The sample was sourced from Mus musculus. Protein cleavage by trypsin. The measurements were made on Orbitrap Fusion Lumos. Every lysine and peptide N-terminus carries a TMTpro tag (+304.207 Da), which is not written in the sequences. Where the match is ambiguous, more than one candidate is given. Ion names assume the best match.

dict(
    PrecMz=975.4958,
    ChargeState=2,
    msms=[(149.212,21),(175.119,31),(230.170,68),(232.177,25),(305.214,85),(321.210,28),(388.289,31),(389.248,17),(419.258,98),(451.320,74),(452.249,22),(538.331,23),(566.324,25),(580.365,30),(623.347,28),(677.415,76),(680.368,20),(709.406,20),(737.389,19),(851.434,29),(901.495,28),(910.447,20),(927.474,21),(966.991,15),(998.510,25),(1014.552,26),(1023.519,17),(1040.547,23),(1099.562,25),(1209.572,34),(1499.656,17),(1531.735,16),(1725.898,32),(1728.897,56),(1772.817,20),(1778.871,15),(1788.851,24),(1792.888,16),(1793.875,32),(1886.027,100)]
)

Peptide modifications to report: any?
Yes: dioxidation on W9.

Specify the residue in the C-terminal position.
Lysine [K].

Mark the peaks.
mz,ion
451.320,y1
580.365,y2
709.406,y3
927.474,y4
998.510,y5
1099.562,y6
1531.735,y11
419.258,b1
566.324,b2
623.347,b3
680.368,b4
737.389,b5
851.434,b6
1023.519,b8
910.447,y4-NH3
538.331,a2
966.991,precursor-NH3 2+
305.214,whole tag

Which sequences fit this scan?
NFGGGNTAW[Dioxidation]EEK 90%

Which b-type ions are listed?
b1, b2, b3, b4, b5, b6 and b8.

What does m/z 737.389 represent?
Ion: b5. m/z: 737.389. Corresponds to the first 5 residues (NFGGG), charge 1+.